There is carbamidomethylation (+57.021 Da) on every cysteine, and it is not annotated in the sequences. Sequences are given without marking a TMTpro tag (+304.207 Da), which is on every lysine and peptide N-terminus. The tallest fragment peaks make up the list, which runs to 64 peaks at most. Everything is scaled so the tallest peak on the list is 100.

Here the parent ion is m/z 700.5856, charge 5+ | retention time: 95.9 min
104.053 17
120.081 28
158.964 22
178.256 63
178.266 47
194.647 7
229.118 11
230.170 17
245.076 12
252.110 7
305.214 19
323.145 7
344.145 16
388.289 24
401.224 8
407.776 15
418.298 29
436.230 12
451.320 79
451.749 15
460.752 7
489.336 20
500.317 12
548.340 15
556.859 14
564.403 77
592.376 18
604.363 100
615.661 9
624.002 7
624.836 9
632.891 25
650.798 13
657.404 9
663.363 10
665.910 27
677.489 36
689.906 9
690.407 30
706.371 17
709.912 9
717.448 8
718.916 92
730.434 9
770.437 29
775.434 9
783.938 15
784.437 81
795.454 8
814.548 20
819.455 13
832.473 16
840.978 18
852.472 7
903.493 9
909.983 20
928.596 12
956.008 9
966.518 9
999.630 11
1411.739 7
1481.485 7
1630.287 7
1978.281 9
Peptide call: LADIDKDGMLDDEEFALANHLIK, confident, 99%
Modifications: only the fixed ones | Formula: C137[13C]21H255N31[15N]6O48S | Calculated mass: 3497.8898 Da | Intensity explained: 72% | Order taken from the database: none
Assigned peaks: 451.32: y1, 564.40: y2, 677.49: y3, 814.55: y4, 407.78: y4++, 928.60: y5, 999.63: y6, 500.32: y6++, 556.86: y7++, 592.38: y8++, 665.91: y9++, 730.43: y10++, 852.47: y12++, 909.98: y13++, 966.52: y14++, 418.30: b1, 489.34: b2, 604.36: b3, 717.45: b4, 832.47: b5, 632.89: b6++, 690.41: b7++, 718.92: b8++, 784.44: b9++, 840.98: b10++, 956.01: b12++, 657.40: y9-NH3++, 709.91: b8-H2O++, 775.43: b9-H2O++, 229.12: DI internal, 245.08: DE internal, 252.11: NH internal, 323.15: ANH internal, 344.15: DID internal, 436.23: LANH internal, 548.34: DK internal, 663.36: DKD internal, 104.05: Imm-M, 120.08: Imm-F, 305.21: tag ion

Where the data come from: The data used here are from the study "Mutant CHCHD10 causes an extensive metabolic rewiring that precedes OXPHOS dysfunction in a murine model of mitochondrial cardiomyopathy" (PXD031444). Organism: Mus musculus. Sample conditions: material: heart. Digestion of the proteins employed trypsin. The spectra come from Orbitrap Fusion Lumos, and fragmentation was by HCD.